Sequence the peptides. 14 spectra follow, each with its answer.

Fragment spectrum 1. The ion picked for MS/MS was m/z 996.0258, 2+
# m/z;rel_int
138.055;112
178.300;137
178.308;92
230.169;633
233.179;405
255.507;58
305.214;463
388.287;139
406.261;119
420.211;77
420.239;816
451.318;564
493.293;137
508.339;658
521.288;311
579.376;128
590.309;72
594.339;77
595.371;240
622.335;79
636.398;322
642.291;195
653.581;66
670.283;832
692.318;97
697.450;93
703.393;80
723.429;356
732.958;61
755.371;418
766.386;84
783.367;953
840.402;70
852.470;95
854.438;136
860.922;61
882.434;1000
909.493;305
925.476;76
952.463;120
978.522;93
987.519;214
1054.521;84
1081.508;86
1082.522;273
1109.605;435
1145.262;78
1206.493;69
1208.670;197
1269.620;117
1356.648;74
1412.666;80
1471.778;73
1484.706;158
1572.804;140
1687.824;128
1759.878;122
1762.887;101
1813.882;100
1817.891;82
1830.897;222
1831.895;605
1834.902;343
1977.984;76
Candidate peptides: {"[+304.2071]-DTC[+45.9877]IVISGESGAGK[+304.2071]": "strong, 90%"}
Source protein: Unconventional myosin-Ig (Myo1g, Q5SUA5)
Peak identities: 451.32: y1 | 508.34: y2 | 579.38: y3 | 636.40: y4 | 723.43: y5 | 852.47: y6 | 909.49: y7 | 1109.61: y9 | 1208.67: y10 | 420.24: b1 | 521.29: b2 | 670.28: b3 | 783.37: b4 | 882.43: b5 | 1412.67: b11 | 978.52: y8-H2O | 493.29: a2 | 642.29: a3 | 755.37: a4 | 854.44: a5 | 305.21: intact tag

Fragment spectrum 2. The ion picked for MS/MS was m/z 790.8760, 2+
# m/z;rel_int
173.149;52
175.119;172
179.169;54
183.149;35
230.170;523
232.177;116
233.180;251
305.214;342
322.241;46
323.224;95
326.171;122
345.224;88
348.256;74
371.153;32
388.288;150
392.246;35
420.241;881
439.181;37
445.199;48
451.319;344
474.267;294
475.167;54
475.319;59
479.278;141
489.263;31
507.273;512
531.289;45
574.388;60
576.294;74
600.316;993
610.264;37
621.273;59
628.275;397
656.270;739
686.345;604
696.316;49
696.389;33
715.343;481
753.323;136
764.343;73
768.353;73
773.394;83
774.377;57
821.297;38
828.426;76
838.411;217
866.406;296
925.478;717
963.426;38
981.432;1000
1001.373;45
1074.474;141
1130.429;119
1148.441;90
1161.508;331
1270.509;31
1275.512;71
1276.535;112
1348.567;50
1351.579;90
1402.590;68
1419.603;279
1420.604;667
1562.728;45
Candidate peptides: {"[+304.2071]-DSC[+45.9877]PLDC[+45.9877]K[+304.2071]": "strong, 90%"}
Source protein: Serine/arginine-rich splicing factor 3 (Srsf3, P84104)
Peak identities: 451.32: y1 | 600.32: y2 | 715.34: y3 | 828.43: y4 | 925.48: y5 | 1074.47: y6 | 1161.51: y7 | 420.24: b1 | 507.27: b2 | 656.27: b3 | 753.32: b4 | 866.41: b5 | 981.43: b6 | 1130.43: b7 | 489.26: b2-H2O | 963.43: b6-H2O | 392.25: a1 | 479.28: a2 | 628.28: a3 | 838.41: a5 | 326.17: internal PLD | 475.17: internal C[+45.9877]PLD | 305.21: intact tag

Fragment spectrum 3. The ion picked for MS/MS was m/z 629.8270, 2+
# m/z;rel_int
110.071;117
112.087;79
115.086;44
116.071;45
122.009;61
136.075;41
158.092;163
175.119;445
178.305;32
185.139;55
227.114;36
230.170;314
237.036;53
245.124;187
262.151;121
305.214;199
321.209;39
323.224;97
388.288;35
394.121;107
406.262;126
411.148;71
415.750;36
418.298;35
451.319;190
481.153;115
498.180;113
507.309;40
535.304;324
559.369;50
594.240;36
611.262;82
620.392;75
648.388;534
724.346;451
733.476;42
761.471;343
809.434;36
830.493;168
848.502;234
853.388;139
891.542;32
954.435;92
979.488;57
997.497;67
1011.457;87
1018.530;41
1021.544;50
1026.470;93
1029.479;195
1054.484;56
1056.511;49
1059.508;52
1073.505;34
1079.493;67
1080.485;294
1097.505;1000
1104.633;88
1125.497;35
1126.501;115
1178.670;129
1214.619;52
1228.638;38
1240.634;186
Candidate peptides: {"[+304.2071]-TELLSC[+45.9877]SR": "strong, 90%"}
Source protein: Autophagy-related protein 16-1 (Atg16l1, Q8C0J2)
Peak identities: 175.12: y1 | 262.15: y2 | 411.15: y3 | 498.18: y4 | 611.26: y5 | 724.35: y6 | 853.39: y7 | 406.26: b1 | 535.30: b2 | 648.39: b3 | 761.47: b4 | 848.50: b5 | 997.50: b6 | 158.09: y1-NH3 | 245.12: y2-NH3 | 394.12: y3-NH3 | 481.15: y4-NH3 | 594.24: y5-NH3 | 830.49: b5-H2O | 979.49: b6-H2O | 507.31: a2 | 620.39: a3 | 733.48: a4 | 237.04: internal SC[+45.9877] | 112.09: imm R-NH3 | 305.21: intact tag

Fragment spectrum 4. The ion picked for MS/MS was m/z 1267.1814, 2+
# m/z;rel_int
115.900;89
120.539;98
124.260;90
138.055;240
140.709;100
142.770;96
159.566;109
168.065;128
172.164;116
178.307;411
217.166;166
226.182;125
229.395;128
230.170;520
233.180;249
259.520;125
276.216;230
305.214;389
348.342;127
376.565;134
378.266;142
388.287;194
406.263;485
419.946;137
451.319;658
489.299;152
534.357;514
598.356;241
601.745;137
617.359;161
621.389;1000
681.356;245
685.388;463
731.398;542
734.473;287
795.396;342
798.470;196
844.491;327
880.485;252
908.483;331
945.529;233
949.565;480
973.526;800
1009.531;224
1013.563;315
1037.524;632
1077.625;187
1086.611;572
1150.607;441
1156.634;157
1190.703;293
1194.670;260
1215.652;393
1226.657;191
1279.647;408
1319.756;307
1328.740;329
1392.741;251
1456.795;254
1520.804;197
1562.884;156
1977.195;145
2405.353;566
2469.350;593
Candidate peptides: {"[+304.2071]-TM[+15.9949]QNLEIELQSQLSM[+15.9949]K[+304.2071]": "very strong, 99%"}
Peak identities: 451.32: y1 | 598.36: y2 | 685.39: y3 | 798.47: y4 | 1013.56: y6 | 406.26: b1 | 681.36: b3 | 795.40: b4 | 908.48: b5 | 1037.52: b6 | 1150.61: b7 | 1279.65: b8 | 1392.74: b9 | 1520.80: b10 | 534.36: y2-CH4SO | 621.39: y3-CH4SO | 734.47: y4-CH4SO | 949.57: y6-CH4SO | 1077.63: y7-CH4SO | 1190.70: y8-CH4SO | 1319.76: y9-CH4SO | 489.30: b2-CH4SO | 617.36: b3-CH4SO | 731.40: b4-CH4SO | 973.53: b6-CH4SO | 1086.61: b7-CH4SO | 1215.65: b8-CH4SO | 1328.74: b9-CH4SO | 1456.80: b10-CH4SO | 378.27: a1 | 880.49: a5 | 1009.53: a6 | 305.21: intact tag

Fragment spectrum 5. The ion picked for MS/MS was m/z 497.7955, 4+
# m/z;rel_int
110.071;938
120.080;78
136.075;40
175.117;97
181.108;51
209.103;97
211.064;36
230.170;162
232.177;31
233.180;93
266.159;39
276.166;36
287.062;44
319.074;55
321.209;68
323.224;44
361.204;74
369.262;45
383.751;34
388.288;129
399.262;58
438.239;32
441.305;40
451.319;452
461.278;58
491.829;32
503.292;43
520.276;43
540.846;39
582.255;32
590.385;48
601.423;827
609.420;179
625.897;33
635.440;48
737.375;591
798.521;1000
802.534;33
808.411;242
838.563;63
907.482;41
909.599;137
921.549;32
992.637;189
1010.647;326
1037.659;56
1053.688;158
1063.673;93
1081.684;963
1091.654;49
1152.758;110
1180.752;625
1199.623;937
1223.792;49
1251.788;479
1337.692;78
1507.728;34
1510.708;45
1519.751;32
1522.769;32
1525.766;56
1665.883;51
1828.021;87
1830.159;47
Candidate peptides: {"[+304.2071]-K[+304.2071]TATAVAHC[+45.9877]K[+304.2071]": "strong, 90%"}
Source protein: Small ribosomal subunit protein uS9 (Rps16, P14131)
Peak identities: 451.32: y1 | 737.38: y3 | 808.41: y4 | 907.48: y5 | 369.26: b1 2+ | 838.56: b2 | 909.60: b3 | 1010.65: b4 | 1081.68: b5 | 1180.75: b6 | 1251.79: b7 | 992.64: b4-H2O | 1063.67: b5-H2O | 1053.69: a5 | 1152.76: a6 | 1223.79: a7 | 181.11: internal AH-CO | 209.10: internal AH | 287.06: internal HC[+45.9877] | 110.07: imm H

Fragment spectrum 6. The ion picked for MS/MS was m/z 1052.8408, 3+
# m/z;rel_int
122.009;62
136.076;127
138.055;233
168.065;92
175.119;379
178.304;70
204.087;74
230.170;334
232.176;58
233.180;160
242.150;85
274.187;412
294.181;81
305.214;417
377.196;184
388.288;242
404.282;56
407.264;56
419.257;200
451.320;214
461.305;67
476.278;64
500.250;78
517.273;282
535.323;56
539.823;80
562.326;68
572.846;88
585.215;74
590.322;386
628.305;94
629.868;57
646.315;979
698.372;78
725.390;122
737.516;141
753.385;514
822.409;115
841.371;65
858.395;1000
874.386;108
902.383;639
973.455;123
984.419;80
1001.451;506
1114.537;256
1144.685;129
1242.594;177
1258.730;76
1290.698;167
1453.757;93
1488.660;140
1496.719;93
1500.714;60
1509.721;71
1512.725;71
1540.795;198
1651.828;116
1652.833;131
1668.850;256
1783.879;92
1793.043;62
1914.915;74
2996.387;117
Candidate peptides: {"[+304.2071]-NGNYC[+45.9877]VLQMDQSYK[+304.2071]PDENEVR": "strong, 90%"}
Source protein: Bifunctional purine biosynthesis protein ATIC (Atic, Q9CWJ9)
Peak identities: 175.12: y1 | 274.19: y2 | 517.27: y4 | 646.32: y5 | 858.40: y7 | 1290.70: y8 | 1453.76: y9 | 1540.80: y10 | 1668.85: y11 | 1783.88: y12 | 1914.92: y13 | 419.26: b1 | 476.28: b2 | 590.32: b3 | 753.39: b4 | 902.38: b5 | 1001.45: b6 | 1114.54: b7 | 1242.59: b8 | 1488.66: b10 | 500.25: y4-NH3 | 628.31: y5-H2O | 841.37: y7-NH3 | 1651.83: y11-NH3 | 984.42: b6-NH3 | 562.33: a3 | 725.39: a4 | 874.39: a5 | 973.46: a6 | 242.15: internal LQ | 585.22: internal PDENE | 136.08: imm Y | 305.21: intact tag | 1652.83: y11-NH3 iso1

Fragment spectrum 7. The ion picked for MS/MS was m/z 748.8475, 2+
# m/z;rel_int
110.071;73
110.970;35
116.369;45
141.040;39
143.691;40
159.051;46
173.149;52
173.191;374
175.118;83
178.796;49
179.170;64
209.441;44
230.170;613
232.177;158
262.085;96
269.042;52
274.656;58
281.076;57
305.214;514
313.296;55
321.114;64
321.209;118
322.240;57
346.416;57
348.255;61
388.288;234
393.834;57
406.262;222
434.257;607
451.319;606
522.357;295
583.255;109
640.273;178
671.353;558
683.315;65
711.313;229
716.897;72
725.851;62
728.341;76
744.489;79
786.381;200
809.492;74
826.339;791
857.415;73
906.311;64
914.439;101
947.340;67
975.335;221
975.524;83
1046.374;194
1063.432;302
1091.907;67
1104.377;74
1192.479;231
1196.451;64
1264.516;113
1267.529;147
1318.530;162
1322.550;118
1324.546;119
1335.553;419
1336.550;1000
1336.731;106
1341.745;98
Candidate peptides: {"[+304.2071]-EC[+45.9877]GADC[+45.9877]AK[+304.2071]": "strong, 90%"}
Source protein: N-acetylneuraminate-9-phosphate synthase (Nans, Q99J77)
Peak identities: 451.32: y1 | 522.36: y2 | 671.35: y3 | 786.38: y4 | 857.42: y5 | 914.44: y6 | 1063.43: y7 | 434.26: b1 | 583.26: b2 | 640.27: b3 | 711.31: b4 | 826.34: b5 | 975.34: b6 | 1046.37: b7 | 406.26: a1 | 683.32: a4 | 947.34: a6 | 305.21: intact tag

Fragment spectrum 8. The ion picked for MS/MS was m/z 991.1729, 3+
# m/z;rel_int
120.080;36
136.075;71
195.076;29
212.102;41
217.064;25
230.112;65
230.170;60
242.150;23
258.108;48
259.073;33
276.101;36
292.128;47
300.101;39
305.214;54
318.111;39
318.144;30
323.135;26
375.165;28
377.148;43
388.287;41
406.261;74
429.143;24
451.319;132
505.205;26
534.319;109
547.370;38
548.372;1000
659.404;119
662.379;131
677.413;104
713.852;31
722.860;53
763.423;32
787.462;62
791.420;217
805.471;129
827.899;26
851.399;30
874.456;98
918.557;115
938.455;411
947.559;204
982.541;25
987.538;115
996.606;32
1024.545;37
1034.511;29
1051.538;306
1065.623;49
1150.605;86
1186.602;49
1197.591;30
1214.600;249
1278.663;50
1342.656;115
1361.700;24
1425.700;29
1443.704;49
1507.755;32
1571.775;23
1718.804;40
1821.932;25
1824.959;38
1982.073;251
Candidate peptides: {"[+304.2071]-TQQEM[+15.9949]LYQTQM[+15.9949]STFIQEPK[+304.2071]": "very strong, 99%"}
Source protein: Titin (Ttn, A2ASS6)
Peak identities: 451.32: y1 | 548.37: y2 | 677.41: y3 | 805.47: y4 | 918.56: y5 | 1065.62: y6 | 406.26: b1 | 534.32: b2 | 662.38: b3 | 791.42: b4 | 938.46: b5 | 1051.54: b6 | 1214.60: b7 | 1342.66: b8 | 1443.70: b9 | 1571.78: b10 | 1718.80: b11 | 659.40: y3-H2O | 787.46: y4-H2O | 874.46: b5-CH4SO | 987.54: b6-CH4SO | 1034.51: b6-NH3 | 1150.61: b7-CH4SO | 1278.66: b8-CH4SO | 1425.70: b9-H2O | 763.42: a4 | 1186.60: a7 | 212.10: internal QT-H2O | 230.11: internal QT | 242.15: internal IQ | 258.11: internal QE | 276.10: internal QM[+15.9949] | 292.13: internal YQ | 377.15: internal TQM[+15.9949] | 505.21: internal QTQM[+15.9949] | 120.08: imm F | 136.08: imm Y | 305.21: intact tag

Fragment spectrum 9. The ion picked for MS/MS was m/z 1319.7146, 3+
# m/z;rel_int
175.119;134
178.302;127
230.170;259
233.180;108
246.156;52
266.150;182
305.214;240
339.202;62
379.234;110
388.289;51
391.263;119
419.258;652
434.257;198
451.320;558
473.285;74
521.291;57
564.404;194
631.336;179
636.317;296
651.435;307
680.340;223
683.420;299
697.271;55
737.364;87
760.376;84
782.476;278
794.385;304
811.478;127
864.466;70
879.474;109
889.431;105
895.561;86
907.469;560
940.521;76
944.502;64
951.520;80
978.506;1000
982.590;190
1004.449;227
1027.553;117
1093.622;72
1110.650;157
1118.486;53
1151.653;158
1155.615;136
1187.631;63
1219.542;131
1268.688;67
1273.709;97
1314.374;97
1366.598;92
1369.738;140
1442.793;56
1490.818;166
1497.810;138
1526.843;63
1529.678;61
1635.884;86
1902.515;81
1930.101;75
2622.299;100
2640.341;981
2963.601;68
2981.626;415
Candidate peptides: {"[+304.2071]-ESDTGLAPPALWDLAADK[+304.2071]QTLQSEQPLQVAR": "very strong, 99%"}
Source protein: 26S proteasome regulatory subunit 7 (Psmc2, P46471)
Peak identities: 175.12: y1 | 246.16: y2 | 473.29: y4 | 683.42: y6 | 811.48: y7 | 940.52: y8 | 1027.55: y9 | 1155.62: y10 | 1268.69: y11 | 1369.74: y12 | 1497.81: y13 | 1930.10: y14 | 434.26: b1 | 521.29: b2 | 636.32: b3 | 737.36: b4 | 794.39: b5 | 907.47: b6 | 978.51: b7 | 879.47: a6 | 266.15: internal APP | 339.20: internal QPL | 379.23: internal LAPP | 680.34: internal PPALWD | 305.21: intact tag

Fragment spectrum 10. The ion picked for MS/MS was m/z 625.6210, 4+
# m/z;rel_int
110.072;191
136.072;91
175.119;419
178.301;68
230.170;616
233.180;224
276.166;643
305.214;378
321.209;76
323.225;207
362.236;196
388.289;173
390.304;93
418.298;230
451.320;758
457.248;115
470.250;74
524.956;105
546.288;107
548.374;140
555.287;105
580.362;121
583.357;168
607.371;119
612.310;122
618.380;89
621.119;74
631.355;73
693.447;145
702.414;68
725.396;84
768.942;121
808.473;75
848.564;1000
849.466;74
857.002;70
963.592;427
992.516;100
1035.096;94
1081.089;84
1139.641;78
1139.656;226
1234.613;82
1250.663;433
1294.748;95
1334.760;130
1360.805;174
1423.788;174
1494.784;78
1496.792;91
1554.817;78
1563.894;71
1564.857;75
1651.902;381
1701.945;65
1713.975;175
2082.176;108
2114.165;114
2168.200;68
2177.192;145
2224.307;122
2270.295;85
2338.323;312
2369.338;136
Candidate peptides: {"[+304.2071]-IAEK[+304.2071]DEEIDQLK[+304.2071]R": "very strong, 99%"}
Peak identities: 175.12: y1 | 848.56: y4 | 963.59: y5 | 1334.76: y8 | 725.40: y9 2+ | 2082.18: y12 | 418.30: b1 | 618.38: b3 | 583.36: b5 2+ | 1294.75: b6 | 1423.79: b7 | 768.94: b8 2+ | 1651.90: b9 | 390.30: a1 | 621.12: precursor-H2O 4+ | 305.21: intact tag

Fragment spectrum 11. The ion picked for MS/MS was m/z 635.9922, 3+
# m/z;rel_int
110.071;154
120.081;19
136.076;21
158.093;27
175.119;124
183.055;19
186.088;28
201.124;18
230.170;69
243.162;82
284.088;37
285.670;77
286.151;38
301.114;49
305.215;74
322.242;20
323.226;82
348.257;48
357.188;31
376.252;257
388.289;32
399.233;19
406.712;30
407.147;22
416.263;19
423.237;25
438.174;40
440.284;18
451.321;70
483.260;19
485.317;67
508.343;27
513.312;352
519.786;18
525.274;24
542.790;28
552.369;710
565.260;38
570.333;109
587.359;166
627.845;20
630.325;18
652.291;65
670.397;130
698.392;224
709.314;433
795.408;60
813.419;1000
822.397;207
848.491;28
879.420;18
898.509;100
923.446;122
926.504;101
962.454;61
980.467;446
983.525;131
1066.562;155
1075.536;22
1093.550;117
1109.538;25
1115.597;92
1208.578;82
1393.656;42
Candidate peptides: {"[+304.2071]-AHGQDLGTLGSC[+45.9877]LQR": "strong, 90%"}
Source protein: Collagen alpha-3(IV) chain (Col4a3, Q9QZS0)
Peak identities: 175.12: y1 | 416.26: y3 | 565.26: y4 | 652.29: y5 | 709.31: y6 | 822.40: y7 | 923.45: y8 | 980.47: y9 | 1093.55: y10 | 1208.58: y11 | 1393.66: y13 | 376.25: b1 | 513.31: b2 | 570.33: b3 | 285.67: b3 2+ | 698.39: b4 | 813.42: b5 | 926.50: b6 | 983.53: b7 | 542.79: b8 2+ | 627.85: b10 2+ | 158.09: y1-NH3 | 286.15: y2-NH3 | 399.23: y3-NH3 | 962.45: y9-H2O | 1075.54: y10-H2O | 795.41: b5-H2O | 483.26: b7-H2O 2+ | 1066.56: b8-H2O | 348.26: a1 | 485.32: a2 | 670.40: a4 | 898.51: a6 | 186.09: internal GQ | 301.11: internal GQD | 438.17: internal HGQD | 110.07: imm H | 305.22: intact tag

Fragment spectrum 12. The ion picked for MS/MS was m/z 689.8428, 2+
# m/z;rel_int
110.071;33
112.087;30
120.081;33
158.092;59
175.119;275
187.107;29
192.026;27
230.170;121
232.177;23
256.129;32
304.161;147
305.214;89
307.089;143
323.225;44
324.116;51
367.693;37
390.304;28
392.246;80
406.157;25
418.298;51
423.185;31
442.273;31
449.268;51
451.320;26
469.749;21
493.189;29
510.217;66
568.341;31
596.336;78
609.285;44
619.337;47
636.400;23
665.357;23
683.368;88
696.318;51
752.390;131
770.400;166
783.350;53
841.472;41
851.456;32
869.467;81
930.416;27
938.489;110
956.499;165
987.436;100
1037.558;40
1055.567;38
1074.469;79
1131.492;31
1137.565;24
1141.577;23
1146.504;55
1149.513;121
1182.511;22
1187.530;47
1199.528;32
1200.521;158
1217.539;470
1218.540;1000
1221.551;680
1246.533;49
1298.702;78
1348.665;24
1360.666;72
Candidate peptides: {"[+304.2071]-SGFSSVSVC[+45.9877]R": "strong, 90%"}
Peak identities: 175.12: y1 | 324.12: y2 | 423.19: y3 | 510.22: y4 | 609.29: y5 | 696.32: y6 | 783.35: y7 | 930.42: y8 | 987.44: y9 | 392.25: b1 | 449.27: b2 | 596.34: b3 | 683.37: b4 | 770.40: b5 | 869.47: b6 | 956.50: b7 | 1055.57: b8 | 158.09: y1-NH3 | 307.09: y2-NH3 | 406.16: y3-NH3 | 493.19: y4-NH3 | 665.36: b4-H2O | 752.39: b5-H2O | 851.46: b6-H2O | 938.49: b7-H2O | 1037.56: b8-H2O | 568.34: a3 | 841.47: a6 | 112.09: imm R-NH3 | 120.08: imm F | 305.21: intact tag

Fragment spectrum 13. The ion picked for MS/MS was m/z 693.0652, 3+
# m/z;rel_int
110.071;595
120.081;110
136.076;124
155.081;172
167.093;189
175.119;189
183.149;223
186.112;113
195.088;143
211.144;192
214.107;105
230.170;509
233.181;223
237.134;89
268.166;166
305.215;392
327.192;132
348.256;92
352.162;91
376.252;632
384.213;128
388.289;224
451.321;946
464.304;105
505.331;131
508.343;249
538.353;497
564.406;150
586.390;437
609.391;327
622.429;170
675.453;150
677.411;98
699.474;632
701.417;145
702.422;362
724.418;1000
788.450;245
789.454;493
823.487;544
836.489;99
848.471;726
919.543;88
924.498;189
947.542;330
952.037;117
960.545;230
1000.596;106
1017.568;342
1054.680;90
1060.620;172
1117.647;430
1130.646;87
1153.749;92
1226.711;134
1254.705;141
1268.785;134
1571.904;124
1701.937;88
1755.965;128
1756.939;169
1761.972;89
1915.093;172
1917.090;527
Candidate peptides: {"[+304.2071]-APIIC[+45.9877]VLGHVDTGK[+304.2071]": "strong, 90%"}
Source protein: Eukaryotic translation initiation factor 5B (Eif5b, Q05D44)
Peak identities: 451.32: y1 | 508.34: y2 | 609.39: y3 | 724.42: y4 | 823.49: y5 | 960.55: y6 | 1017.57: y7 | 1130.65: y8 | 1701.94: y13 | 376.25: b1 | 586.39: b3 | 699.47: b4 | 848.47: b5 | 947.54: b6 | 1060.62: b7 | 1117.65: b8 | 1254.71: b9 | 348.26: a1 | 919.54: a6 | 1226.71: a9 | 167.09: internal GH-CO | 183.15: internal PI-CO | 195.09: internal GH | 211.14: internal PI | 237.13: internal HV | 352.16: internal HVD | 110.07: imm H | 305.22: intact tag

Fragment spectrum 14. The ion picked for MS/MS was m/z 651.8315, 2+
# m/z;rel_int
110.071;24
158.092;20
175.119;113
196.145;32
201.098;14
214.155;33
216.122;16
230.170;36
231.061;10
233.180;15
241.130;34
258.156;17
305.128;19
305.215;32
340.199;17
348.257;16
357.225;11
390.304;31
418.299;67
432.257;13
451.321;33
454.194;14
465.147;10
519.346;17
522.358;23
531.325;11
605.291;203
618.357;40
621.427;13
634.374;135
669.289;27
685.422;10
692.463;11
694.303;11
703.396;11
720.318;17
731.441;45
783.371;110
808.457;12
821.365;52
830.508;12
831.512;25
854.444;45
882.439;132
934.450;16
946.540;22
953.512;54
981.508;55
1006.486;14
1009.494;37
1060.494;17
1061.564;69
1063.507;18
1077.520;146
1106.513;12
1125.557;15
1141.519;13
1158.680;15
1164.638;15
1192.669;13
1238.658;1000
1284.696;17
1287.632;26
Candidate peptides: {"[+304.2071]-LTDC[+45.9877]VVM[+15.9949]R": "strong, 90%"}
Peak identities: 175.12: y1 | 669.29: y5 | 418.30: b1 | 519.35: b2 | 634.37: b3 | 783.37: b4 | 882.44: b5 | 981.51: b6 | 158.09: y1-NH3 | 258.16: y2-CH4SO | 305.13: y2-NH3 | 357.23: y3-CH4SO | 605.29: y5-CH4SO | 720.32: y6-CH4SO | 821.37: y7-CH4SO | 390.30: a1 | 854.44: a5 | 953.51: a6 | 465.15: internal TDC[+45.9877]V | 305.22: intact tag

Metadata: Species of origin: Mus musculus. The peptides come from proteins digested with trypsin. Run on Orbitrap Fusion Lumos.